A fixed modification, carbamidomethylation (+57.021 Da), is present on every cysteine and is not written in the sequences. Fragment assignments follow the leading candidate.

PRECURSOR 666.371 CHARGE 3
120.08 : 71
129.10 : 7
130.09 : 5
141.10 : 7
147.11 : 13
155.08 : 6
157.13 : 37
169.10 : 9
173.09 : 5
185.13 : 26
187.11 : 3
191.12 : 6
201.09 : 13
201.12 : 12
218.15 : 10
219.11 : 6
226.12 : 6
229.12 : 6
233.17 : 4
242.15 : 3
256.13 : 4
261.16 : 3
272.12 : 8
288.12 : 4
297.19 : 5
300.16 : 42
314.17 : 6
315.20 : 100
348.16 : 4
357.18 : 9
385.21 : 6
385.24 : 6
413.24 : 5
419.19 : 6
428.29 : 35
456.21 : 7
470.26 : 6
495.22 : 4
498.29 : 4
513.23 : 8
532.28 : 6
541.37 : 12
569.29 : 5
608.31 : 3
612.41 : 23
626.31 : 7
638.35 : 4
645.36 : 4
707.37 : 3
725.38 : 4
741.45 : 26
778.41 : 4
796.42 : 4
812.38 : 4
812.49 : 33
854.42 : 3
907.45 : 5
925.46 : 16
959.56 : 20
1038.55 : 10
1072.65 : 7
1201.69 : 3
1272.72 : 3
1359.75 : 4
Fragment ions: 147.11 is y1, 218.15 is y2, 315.20 is y3, 428.29 is y4, 541.37 is y5, 612.41 is y6, 741.45 is y7, 812.49 is y8, 959.56 is y9, 1072.65 is y10, 1201.69 is y11, 1272.72 is y12, 1359.75 is y13, 185.13 is b2, 300.16 is b3, 413.24 is b4, 470.26 is b5, 638.35 is b7, 725.38 is b8, 796.42 is b9, 925.46 is b10, 1038.55 is b11, 129.10 is y1-H2O, 130.09 is y1-NH3, 201.12 is y2-NH3, 297.19 is y3-H2O, 707.37 is b8-H2O, 778.41 is b9-H2O, 907.45 is b10-H2O, 157.13 is a2, 385.24 is a4, 141.10 is int. PA-CO, 155.08 is int. GP, 169.10 is int. PA, 173.09 is int. AE-CO, 191.12 is int. FA-CO, 201.09 is int. AE, 219.11 is int. FA, 226.12 is int. GPA, 229.12 is int. LD, 233.17 is int. LF-CO, 256.13 is int. PAS, 261.16 is int. LF, 272.12 is int. AEA, 288.12 is int. SAE, 314.17 is int. AEL, 348.16 is int. FAE, 385.21 is int. AEAI, 419.19 is int. FAEA, 456.21 is int. PASAE, 569.29 is int. PASAEL, 120.08 is imm(F)
Sequence: ALDIGPASAELFAEAILPAK
Conf.: secure
Mods: none; Explained intensity: 92%; Cleavages seen: 17 of 19; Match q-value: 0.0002; Source protein: Phosphoglycerate kinase (pgk, A0A857DM69); Position in protein: 293-312; Specificity: one end was not made by the enzyme; Stretches of unproven order: A1-L2, P6-A7

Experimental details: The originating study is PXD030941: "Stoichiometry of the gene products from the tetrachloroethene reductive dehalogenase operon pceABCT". The specimen is from Dehalobacter restrictus. Proteins were cut into peptides with trypsin. MS instrument: Orbitrap Exploris 480 | fragmentation: HCD.